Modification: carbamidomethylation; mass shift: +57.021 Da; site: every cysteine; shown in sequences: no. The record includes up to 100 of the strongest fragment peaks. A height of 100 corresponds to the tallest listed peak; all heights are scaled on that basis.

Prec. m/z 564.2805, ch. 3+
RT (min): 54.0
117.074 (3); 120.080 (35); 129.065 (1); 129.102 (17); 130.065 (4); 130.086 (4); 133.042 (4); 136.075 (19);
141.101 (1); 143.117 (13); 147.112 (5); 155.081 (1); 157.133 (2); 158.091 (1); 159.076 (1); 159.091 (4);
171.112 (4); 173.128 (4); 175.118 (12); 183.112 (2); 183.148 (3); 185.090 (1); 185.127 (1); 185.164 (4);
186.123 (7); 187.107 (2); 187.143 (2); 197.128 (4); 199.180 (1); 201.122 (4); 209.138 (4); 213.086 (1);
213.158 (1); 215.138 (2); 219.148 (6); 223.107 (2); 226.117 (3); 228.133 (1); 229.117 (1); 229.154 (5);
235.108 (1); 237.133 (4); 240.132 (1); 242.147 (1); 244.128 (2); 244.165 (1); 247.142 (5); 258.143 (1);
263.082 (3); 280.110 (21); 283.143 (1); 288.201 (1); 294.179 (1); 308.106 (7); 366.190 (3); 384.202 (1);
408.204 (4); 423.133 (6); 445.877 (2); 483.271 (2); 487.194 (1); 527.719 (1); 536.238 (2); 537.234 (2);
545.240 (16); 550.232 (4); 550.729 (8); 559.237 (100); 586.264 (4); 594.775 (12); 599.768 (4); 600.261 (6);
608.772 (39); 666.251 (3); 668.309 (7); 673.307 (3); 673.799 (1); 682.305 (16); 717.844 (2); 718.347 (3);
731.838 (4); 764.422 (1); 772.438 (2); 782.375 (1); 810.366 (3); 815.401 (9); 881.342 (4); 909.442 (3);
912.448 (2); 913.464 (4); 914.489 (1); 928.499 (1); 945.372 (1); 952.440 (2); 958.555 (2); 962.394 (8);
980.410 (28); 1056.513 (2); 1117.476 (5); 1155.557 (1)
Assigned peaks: {"y2 +LP": 229.154, "b2 +CF": 308.106, "b3 +D": 423.133, "b5 +KD": 666.251, "b7 +QS": 881.342, "b8 +V": 980.410, "b9 +H": 1117.476, "b9^2": 559.237, "b10^2 +V": 608.772, "b11^2 +F": 682.305, "b12^2 +V": 731.838, "b8-H2O": 962.394, "b9-H2O^2": 550.232, "b9-NH3^2": 550.729, "b10-H2O^2": 599.768, "b10-NH3^2": 600.261, "b11-H2O^2": 673.307, "a1": 133.042, "a2": 280.110, "int VL-CO": 185.164, "int SV": 187.107, "int VH-CO": 209.138, "int VL": 213.158, "int VF-CO": 219.148, "int VH": 237.133, "int DK": 244.128, "int VF": 247.142, "int HVF": 384.202, "int VHVF": 483.271, "imm(F)": 120.080}
Call: CFDKDQSVHVFVLP (prob. 99%)
Chemical formula: C77H115N19O22S
Monoisotopic mass: 1689.8185 Da
Share of listed intensity explained: 58%
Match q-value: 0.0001
Source protein: Phytase-like domain-containing protein (PHATRDRAFT_42786, B7FPJ1)
Species: Phaeodactylum tricornutum
Residues the ladder does not order: C1-F2, K4-D5, Q6-S7, L13-P14

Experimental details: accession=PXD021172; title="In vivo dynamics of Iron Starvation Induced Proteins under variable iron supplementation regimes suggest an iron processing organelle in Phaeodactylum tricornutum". The sample was sourced from Phaeodactylum tricornutum. Conditions of this sample: material: cells. Digestion enzyme: trypsin. Instrument used: Q Exactive Plus.